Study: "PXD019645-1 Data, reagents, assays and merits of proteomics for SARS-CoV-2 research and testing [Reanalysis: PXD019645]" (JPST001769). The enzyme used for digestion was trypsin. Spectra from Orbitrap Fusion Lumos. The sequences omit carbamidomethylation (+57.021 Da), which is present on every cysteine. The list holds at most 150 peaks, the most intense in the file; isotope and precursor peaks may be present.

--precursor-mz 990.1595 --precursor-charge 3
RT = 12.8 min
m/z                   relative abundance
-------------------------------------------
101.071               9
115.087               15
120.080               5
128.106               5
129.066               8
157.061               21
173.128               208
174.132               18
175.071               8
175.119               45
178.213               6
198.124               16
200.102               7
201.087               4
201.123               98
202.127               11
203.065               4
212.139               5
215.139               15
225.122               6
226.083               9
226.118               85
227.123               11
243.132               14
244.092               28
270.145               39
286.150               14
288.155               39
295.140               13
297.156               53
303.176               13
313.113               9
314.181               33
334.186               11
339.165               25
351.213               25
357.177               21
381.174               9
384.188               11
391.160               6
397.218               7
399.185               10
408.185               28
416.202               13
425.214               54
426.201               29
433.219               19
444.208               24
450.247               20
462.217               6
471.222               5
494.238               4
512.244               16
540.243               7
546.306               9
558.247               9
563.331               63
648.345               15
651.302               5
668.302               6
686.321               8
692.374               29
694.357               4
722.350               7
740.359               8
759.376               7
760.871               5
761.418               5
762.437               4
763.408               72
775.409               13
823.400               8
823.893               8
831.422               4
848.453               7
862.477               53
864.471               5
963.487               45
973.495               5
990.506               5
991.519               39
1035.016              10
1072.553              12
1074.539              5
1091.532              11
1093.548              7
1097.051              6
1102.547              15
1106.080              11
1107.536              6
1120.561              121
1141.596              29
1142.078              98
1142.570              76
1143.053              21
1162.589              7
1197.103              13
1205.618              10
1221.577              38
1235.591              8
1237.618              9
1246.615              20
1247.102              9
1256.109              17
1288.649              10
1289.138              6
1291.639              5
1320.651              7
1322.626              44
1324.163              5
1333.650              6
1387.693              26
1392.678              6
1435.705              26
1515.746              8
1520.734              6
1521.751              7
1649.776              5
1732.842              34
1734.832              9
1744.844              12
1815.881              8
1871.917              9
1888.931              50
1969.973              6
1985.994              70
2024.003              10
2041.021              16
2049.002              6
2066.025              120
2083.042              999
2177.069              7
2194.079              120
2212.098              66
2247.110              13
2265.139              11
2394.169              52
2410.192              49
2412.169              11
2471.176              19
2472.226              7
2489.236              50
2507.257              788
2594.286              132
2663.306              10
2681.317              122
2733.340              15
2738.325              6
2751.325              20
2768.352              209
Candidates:
1) SLSSSPQAQPPRPAELSDEEVAELFQR 99%
PTMs: none | Calculated monoisotopic mass: 2967.4574 Da | Mass error: -0.2 ppm | Matched intensity: 78% | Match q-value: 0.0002
Fragment matches: 101.071 Q immonium | 120.080 F immonium | 157.061 int SS-H2O | 173.128 a2 | 174.132 a2+i | 175.071 int SS | 175.119 y1 | 198.124 int PQ-CO | 200.102 int QA | 201.087 int AE | 201.123 b2 | 202.127 b2+i | 203.065 int SD | 215.139 int EL-CO | 225.122 int EL-H2O | 226.118 int PQ | 227.123 int PQ+i | 243.132 int EL | 270.145 b3-H2O | 286.150 y2-NH3 | 288.155 b3 | 297.156 int PQA | 303.176 y2 | 351.213 int PPR | 357.177 b4-H2O | 384.188 int SPQA | 425.214 int PQAQ | 433.219 y3-NH3 | 444.208 b5-H2O | 450.247 y3 | 462.217 b5 | 546.306 y4-NH3 | 563.331 y4 | 648.345 int PPRPAE | 692.374 y5 | 694.357 b14-NH3(2+) | 740.359 b8-H2O | 763.408 y6 | 862.477 y7 | 1097.051 y19-H2O(2+) | 1102.547 y9-H2O | 1120.561 y9 | 1235.591 y10 | 1288.649 y23-H2O(2+) | 1322.626 y11 | 1333.650 b25(2+) | 1387.693 b14-NH3 | 1435.705 y12 | 1515.746 b15-H2O | 1732.842 y15 | 1871.917 y16-NH3 | 1888.931 y16 | 1985.994 y17 | 2066.025 y18-NH3 | 2083.042 y18 | 2194.079 y19-NH3 | 2410.192 y21 | 2489.236 y22-H2O | 2507.257 y22 | 2594.286 y23 | 2663.306 y24-H2O | 2681.317 y24 | 2751.325 y25-NH3 | 2768.352 y25